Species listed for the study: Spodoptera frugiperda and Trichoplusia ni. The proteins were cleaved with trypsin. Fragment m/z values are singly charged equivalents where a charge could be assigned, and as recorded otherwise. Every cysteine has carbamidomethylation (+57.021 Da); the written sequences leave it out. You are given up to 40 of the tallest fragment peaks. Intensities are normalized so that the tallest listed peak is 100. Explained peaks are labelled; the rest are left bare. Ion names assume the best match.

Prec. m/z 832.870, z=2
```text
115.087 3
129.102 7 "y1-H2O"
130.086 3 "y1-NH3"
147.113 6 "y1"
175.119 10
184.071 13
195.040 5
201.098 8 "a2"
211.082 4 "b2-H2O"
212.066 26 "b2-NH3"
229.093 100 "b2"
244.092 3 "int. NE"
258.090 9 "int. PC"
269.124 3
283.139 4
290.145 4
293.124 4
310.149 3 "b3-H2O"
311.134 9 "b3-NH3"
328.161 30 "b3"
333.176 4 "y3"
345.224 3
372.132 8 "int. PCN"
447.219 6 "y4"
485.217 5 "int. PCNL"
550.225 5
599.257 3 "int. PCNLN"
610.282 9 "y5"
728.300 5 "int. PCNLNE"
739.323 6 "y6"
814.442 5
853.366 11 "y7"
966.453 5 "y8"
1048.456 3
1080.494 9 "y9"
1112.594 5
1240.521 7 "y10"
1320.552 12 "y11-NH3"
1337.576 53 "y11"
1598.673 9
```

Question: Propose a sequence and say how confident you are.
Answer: NNVPCNLNEYNGEK
Est. probability: 99%

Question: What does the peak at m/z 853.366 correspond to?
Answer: That peak, m/z 853.366, is y7: the last 7 residues (NEYNGEK), charge 1+.